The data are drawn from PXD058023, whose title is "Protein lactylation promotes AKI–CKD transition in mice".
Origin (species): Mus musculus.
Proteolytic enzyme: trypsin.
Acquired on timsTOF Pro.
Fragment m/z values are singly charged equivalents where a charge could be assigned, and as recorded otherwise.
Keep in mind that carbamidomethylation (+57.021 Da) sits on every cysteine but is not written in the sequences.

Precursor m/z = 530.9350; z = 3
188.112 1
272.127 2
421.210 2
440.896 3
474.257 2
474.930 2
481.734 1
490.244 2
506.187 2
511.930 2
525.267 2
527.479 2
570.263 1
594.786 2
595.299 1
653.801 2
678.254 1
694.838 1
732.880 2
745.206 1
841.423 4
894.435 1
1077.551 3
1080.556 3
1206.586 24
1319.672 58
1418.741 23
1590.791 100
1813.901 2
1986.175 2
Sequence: GDVIEVHGK(hib)HEER (confidence 0.90)
PTMs: hydroxyisobutyrylation on K9
Precursor error: +2.1 ppm
Cleavages seen: 7 of 12
Protein match: Alpha-crystallin B chain (Cryab, P23927)
Residues: 95-107
Organism: Mus musculus
Peptide ends: one end was not made by the enzyme
Order not fixed by the main ion series: V6-H7, G8-K9, H10-R13
Marked peaks: 570.263 [y4] | 841.423 [y6 +GK(hib)] | 421.210 [y6 2+] | 1077.551 [y8 +VH] | 1206.586 [y9 +E] | 1319.672 [y10 +I] | 1418.741 [y11 +V] | 511.930 [y12 3+ +D] | 272.127 [b3 +GDV] | 594.786 [y9-H2O 2+] | 595.299 [b6-H2O] | 525.267 [precursor-NH3 3+] | 1590.791 [precursor]